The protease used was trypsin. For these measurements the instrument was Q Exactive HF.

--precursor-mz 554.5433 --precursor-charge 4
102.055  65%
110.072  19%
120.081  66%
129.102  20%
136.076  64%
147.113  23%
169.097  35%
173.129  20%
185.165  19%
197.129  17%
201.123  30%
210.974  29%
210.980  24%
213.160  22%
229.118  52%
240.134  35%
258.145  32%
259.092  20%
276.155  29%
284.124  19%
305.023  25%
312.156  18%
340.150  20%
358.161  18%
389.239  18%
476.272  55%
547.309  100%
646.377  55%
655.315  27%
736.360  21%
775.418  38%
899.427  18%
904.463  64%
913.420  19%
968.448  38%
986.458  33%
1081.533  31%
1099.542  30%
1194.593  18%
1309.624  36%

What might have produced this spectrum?
LDAEHVAYSLLVEEVASIEK, 99%

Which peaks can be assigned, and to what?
{"imm(E)": 102.055, "imm(H)": 110.072, "y1-H2O+": 129.102, "imm(Y)": 136.076, "y1+": 147.113, "int(LV-CO)": 185.165, "a2+": 201.123, "int(LV)": 213.160, "b2+": 229.118, "y2-H2O+": 258.145, "int(EE)": 259.092, "y2+": 276.155, "int(VEE-H2O)": 340.150, "int(VEE)": 358.161, "y3+": 389.239, "y4+": 476.272, "y5+": 547.309, "y6+": 646.377, "b7+": 736.360, "y7+": 775.418, "b8+": 899.427, "y8+": 904.463, "b9-H2O+": 968.448, "b9+": 986.458, "b10-H2O+": 1081.533, "b10+": 1099.542}

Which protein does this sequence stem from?
Septation ring formation regulator EzrA (ezrA, O34894), residues 370 to 389.

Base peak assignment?
The peak at m/z 547.309 belongs to y5+, i.e. the last 5 residues (ASIEK), charge 1+.